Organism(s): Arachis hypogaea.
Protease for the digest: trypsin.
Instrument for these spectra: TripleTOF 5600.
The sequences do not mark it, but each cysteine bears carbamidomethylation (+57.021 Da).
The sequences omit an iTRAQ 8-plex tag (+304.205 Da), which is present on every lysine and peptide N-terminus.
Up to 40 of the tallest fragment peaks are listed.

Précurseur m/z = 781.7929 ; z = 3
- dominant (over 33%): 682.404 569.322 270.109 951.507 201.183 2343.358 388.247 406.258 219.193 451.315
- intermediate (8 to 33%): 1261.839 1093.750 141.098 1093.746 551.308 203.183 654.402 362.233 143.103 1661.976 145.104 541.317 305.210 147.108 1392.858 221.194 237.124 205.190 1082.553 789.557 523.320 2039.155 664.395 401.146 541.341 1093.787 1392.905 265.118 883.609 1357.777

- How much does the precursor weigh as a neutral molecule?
  Taking the proton mass 1.00728 off the m/z and then multiplying by 3 gives 2342.357 Da.

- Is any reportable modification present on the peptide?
  None to report.

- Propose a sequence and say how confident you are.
  TYLPGDMPAPLKK (confidence 99%)

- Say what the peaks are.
  451.315: y1, 883.609: y2, 1093.750: y4, 1261.839: y6, 1661.976: y10, 406.258: b1, 569.322: b2, 682.404: b3, 951.507: b6, 1082.553: b7, 551.308: b2-H2O, 664.395: b3-H2O, 654.402: a3, 270.109: PGD internal, 401.146: PGDM internal, 305.210: tag ion

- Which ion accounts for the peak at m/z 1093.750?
  m/z 1093.750 is labelled y4, which refers to the last 4 residues (PLKK), charge 1+.

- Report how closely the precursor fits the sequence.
  From the calculated m/z, 781.8006, an error of -9.9 ppm follows.